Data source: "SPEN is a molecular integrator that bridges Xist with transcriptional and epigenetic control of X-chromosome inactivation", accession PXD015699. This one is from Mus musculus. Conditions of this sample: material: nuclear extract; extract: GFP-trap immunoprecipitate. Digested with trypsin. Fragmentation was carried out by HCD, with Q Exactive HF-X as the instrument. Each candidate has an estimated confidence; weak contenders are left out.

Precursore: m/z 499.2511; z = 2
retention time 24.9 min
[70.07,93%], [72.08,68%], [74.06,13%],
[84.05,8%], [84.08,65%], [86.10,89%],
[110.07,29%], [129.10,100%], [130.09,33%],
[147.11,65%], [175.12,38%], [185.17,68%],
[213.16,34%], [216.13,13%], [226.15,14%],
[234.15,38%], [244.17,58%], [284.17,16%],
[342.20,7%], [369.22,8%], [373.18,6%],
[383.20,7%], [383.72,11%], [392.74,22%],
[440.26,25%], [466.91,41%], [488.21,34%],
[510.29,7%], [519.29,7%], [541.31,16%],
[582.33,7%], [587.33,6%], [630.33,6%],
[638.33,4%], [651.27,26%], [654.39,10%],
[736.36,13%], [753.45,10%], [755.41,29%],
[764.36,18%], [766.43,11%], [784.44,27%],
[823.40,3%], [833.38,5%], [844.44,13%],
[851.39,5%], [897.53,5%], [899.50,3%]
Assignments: 74.06: imm T | 84.08: imm K-NH3 | 86.10: imm L/I | 129.10: y1-H2O | 130.09: y1-NH3 | 147.11: y1 | 216.13: y2-H2O | 234.15: y2 | 373.18: b3 | 488.21: b4 | 510.29: y4 | 651.27: b5 | 736.36: a6 | 764.36: b6 | 823.40: a7 | 833.38: b7-H2O | 851.39: b7
Rank 1: RTDDYLSK 0.99
Modifications: none | Elemental formula: C42H68N12O16 | Monoisotopic mass: 996.4876 Da | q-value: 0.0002 | Organism: Mus musculus | Measured neutral mass: 996.488 Da